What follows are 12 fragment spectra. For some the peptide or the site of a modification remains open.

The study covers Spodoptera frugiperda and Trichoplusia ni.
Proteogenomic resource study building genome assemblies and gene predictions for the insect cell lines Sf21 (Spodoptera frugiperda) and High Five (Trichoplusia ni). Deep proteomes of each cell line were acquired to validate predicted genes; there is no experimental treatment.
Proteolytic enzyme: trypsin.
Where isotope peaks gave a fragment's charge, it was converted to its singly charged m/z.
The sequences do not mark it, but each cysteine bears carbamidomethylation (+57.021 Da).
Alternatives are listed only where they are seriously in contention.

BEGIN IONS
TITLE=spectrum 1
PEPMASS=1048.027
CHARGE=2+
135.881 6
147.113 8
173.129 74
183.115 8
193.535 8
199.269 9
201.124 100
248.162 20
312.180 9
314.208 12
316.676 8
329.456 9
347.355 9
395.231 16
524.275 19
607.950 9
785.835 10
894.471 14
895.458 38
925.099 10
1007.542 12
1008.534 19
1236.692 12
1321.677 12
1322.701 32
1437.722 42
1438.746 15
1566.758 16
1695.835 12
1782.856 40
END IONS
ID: SLLSEENSN(+0.98)LIEQLEFTK - 0.80; SLLSEENSNLIEQ(+0.98)LEFTK - 0.15; SLLSEEN(+0.98)SNLIEQLEFTK - 0.05
These differ only in where the modification sits.
Peaks accounted for under the best match: 201.124 [b2], 173.129 [a2], 1322.701 [y11], 248.162 [y2], 524.275 [y4], 395.231 [y3], 894.471 [y7], 1007.542 [y8], 314.208 [b3], 147.113 [y1], 183.115 [b2-H2O]

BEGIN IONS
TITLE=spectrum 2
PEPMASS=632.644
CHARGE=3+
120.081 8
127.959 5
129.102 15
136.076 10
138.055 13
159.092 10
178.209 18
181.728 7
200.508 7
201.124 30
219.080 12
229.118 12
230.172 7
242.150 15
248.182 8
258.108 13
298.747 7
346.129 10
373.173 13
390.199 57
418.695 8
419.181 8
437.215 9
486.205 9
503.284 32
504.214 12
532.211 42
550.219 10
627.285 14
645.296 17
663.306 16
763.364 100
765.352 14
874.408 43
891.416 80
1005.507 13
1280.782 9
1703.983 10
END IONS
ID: AM(+15.99)ETTILDLQEMINEK via the M+1 peak - 0.90
Peaks accounted for: 763.364 [y6], 891.416 [b8], 390.199 [y3], 874.408 [y7-NH3], 532.211 [b5-H2O], 503.284 [y4], 201.124 [internal-LD-CO], 645.296 [b6-H2O], 663.306 [b6], 242.150 [internal-LQ], 129.102 [y1-H2O], 258.108 [internal-QE], 373.173 [y3-NH3], 229.118 [internal-LD], 219.080 [b2], 550.219 [b5], 437.215 [y7-H2O 2+]

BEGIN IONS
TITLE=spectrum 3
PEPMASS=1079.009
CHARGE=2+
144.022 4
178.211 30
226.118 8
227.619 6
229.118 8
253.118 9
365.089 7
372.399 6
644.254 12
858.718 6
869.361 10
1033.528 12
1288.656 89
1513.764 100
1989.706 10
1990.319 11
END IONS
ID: VEGDNEPQPSAPREEGLVSF - 0.90
Peaks accounted for: 1513.764 [y14], 1288.656 [y12], 1033.528 [y9], 644.254 [b6], 869.361 [b8], 253.118 [y2], 226.118 [internal-PQ], 229.118 [b2]

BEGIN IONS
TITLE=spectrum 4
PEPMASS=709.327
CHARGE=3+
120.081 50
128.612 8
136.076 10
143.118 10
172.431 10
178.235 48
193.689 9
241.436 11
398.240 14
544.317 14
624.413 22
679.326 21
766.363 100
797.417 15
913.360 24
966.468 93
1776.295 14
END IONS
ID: VAYDDFSDFVSISSQSTEK via the M+1 peak - 0.60
Peaks accounted for: 766.363 [y7], 966.468 [y9], 120.081 [imm. F], 913.360 [b8], 679.326 [y6], 143.118 [a2], 136.076 [imm. Y]

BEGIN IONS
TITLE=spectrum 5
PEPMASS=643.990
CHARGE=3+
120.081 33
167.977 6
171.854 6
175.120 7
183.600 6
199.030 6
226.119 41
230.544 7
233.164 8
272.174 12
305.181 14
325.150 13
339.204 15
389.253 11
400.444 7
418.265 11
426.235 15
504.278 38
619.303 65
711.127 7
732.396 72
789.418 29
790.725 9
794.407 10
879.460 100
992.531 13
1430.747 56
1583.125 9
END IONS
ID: LDNPPN(+0.98)GSAALFIDDTLR - 0.90
Peaks accounted for: 879.460 [y7], 732.396 [y6], 619.303 [y5], 504.278 [y4], 120.081 [imm. F], 325.150 [b3-H2O], 389.253 [y3], 794.407 [y15 2+], 175.120 [y1]

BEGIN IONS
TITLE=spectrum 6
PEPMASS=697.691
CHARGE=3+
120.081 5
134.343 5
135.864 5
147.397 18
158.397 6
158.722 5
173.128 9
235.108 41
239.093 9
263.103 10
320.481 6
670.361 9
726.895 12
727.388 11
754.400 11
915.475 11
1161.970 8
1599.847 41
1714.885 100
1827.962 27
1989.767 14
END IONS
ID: DFIDFLEASGVRPPREEL via the M+1 peak - 0.90
Peaks accounted for: 1714.885 [y15], 235.108 [a2], 1599.847 [y14], 1827.962 [y16], 726.895 [y13 2+], 915.475 [b16 2+], 263.103 [b2], 670.361 [y12 2+], 120.081 [imm. F]

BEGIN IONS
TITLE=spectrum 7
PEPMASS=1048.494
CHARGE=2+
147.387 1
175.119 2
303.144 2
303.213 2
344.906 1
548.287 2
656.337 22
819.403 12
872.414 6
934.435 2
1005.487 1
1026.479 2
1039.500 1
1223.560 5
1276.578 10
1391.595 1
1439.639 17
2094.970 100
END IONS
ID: YRVEVGDAAFDTDGPTPER via the M+1 peak - 0.90
Peaks accounted for: 2094.970 [prec], 656.337 [y6], 1439.639 [b13], 819.403 [b7], 1276.578 [y12], 872.414 [y8], 1223.560 [b11], 175.119 [y1], 548.287 [b4], 303.144 [b2-NH3], 1391.595 [y13]

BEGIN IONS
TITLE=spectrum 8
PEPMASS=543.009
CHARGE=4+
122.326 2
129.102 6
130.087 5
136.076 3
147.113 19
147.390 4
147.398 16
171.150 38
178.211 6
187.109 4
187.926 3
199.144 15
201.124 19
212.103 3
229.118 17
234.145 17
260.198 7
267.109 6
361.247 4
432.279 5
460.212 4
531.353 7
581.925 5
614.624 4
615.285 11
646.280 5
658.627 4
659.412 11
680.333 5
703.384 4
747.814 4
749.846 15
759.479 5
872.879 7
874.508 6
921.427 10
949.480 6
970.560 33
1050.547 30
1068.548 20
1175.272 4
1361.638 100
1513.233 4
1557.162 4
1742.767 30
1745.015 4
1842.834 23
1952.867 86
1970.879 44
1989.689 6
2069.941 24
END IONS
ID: VVEVDEHPRPDTN(+0.98)SDMLSK - 0.90
Peaks accounted for: 1361.638 [y12], 1952.867 [y17-H2O], 1970.879 [y17], 171.150 [a2], 1742.767 [y15], 2069.941 [y18], 201.124 [internal-LS], 147.113 [y1], 234.145 [y2], 229.118 [internal-VE], 199.144 [b2], 749.846 [y13 2+], 921.427 [y16 2+], 267.109 [internal-EH], 129.102 [y1-H2O], 130.087 [y1-NH3], 680.333 [y6]

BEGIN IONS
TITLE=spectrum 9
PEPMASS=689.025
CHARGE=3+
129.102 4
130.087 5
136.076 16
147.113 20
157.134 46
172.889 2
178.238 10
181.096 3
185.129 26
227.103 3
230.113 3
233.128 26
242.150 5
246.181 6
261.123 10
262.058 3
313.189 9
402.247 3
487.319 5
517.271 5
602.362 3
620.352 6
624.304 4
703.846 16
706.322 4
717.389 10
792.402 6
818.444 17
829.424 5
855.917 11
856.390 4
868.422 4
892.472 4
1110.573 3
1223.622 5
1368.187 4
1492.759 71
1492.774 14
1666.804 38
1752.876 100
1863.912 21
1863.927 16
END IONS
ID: ALQPYPTAITQQEDQLVK + a sodium ion in place of a proton (+21.982 Da) (site open) - 0.40
Peaks accounted for: 1752.876 [y15], 1492.759 [y13], 157.134 [a2], 185.129 [b2], 233.128 [internal-PY-CO], 1863.912 [y16-NH3], 147.113 [y1], 136.076 [imm. Y], 261.123 [internal-PY], 313.189 [b3], 246.181 [y2], 130.087 [y1-NH3], 1223.622 [y10], 242.150 [internal-LQ], 487.319 [y4], 129.102 [y1-H2O], 868.422 [y15-NH3 2+], 602.362 [y5], 230.113 [internal-TQ]

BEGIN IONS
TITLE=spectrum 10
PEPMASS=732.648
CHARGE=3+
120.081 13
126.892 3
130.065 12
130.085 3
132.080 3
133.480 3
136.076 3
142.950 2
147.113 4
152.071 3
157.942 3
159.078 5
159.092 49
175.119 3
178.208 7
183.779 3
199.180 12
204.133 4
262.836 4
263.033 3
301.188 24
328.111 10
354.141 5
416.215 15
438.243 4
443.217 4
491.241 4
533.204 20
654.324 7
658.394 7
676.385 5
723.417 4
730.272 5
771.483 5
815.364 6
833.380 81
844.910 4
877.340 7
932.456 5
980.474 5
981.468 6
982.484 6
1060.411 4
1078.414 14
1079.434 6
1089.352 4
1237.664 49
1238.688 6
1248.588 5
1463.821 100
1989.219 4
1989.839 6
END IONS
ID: no peptide assigned

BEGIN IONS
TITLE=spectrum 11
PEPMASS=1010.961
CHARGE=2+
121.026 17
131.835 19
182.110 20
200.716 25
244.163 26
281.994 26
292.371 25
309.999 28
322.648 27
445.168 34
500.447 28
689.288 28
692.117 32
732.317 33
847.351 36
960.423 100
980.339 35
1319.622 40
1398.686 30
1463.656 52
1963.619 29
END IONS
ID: DSNQLFDQILDNN(+0.98)DSGPK - 0.50; DSNQLFDQILDN(+0.98)NDSGPK - 0.35
These differ only in where the modification sits.
Peaks accounted for under the best match: 960.423 [y9], 1463.656 [y13], 847.351 [y8], 445.168 [b4], 732.317 [y7], 244.163 [y2]

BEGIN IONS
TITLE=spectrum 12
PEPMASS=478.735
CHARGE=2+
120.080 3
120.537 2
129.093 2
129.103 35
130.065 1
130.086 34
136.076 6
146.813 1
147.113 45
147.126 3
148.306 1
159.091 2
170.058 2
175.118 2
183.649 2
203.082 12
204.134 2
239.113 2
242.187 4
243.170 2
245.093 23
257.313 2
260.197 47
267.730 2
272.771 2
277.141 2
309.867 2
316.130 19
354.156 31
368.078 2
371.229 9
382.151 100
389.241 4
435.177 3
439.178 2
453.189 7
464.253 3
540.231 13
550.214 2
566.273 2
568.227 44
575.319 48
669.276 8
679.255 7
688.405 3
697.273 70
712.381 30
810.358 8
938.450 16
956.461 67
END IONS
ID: FN(-17.03)HWELK - 0.75
Peaks accounted for: 382.151 [b3], 697.273 [b5], 956.461 [prec], 575.319 [y4], 260.197 [y2], 147.113 [y1], 568.227 [b4], 129.103 [y1-H2O], 130.086 [y1-NH3], 354.156 [a3], 712.381 [y5], 245.093 [b2], 316.130 [internal-WE], 371.229 [y3-H2O], 669.276 [a5], 810.358 [b6], 453.189 [internal-HWE], 242.187 [y2-H2O], 389.241 [y3], 120.080 [imm. F], 435.177 [internal-HWE-H2O], 566.273 [internal-HWEL], 243.170 [y2-NH3], 159.091 [imm. W]